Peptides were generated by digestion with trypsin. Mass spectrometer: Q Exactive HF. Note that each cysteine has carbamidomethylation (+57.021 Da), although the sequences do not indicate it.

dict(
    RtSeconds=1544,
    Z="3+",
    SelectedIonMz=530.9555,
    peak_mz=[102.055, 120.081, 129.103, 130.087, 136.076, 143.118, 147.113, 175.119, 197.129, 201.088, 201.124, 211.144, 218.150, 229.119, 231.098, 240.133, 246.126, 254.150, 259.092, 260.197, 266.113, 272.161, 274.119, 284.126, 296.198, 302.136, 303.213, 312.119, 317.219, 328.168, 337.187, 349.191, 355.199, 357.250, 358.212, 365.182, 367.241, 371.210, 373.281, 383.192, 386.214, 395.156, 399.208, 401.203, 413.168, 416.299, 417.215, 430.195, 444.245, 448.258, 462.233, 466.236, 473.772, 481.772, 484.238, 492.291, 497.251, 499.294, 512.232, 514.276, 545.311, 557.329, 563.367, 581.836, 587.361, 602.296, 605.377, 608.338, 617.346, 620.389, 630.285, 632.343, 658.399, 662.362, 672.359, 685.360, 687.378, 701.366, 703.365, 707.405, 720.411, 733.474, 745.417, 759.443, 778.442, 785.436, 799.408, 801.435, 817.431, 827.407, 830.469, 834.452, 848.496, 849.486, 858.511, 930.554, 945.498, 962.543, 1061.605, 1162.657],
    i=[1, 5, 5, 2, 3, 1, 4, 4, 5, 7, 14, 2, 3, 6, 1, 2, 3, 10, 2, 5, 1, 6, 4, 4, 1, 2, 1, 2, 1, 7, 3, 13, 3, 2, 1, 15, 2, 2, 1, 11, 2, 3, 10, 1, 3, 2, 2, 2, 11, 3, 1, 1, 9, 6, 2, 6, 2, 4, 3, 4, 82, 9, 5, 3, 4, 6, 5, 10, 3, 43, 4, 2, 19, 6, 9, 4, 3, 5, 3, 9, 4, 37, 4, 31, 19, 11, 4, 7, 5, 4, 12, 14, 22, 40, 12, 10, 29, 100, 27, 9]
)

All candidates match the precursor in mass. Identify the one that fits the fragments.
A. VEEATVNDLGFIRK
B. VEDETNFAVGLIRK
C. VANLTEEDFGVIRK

A, namely VEEATVNDLGFIRK. Per candidate, the matched b and y ions number 15 for A, 4 for B and 4 for C.

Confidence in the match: 0.99
Matched peaks: immonium E at 102.055 | immonium F at 120.081 | y1-H2O at 129.103 | y1-NH3 at 130.087 | y1 at 147.113 | a2 at 201.124 | b2 at 229.119 | int. ATV-H2O at 254.150 | int. ATV at 272.161 | int. EAT-H2O at 284.126 | int. EAT at 302.136 | y2 at 303.213 | y6(2+) at 367.241 | int. EATV at 401.203 | y3 at 416.299 | int. TVND at 430.195 | y8(2+) at 481.772 | b5-H2O at 512.232 | y4 at 563.367 | y10(2+) at 581.836 | y11-H2O(2+) at 608.338 | y11(2+) at 617.346 | y5 at 620.389 | y6 at 733.474 | y7 at 848.496 | y8 at 962.543 | y9 at 1061.605 | y10 at 1162.657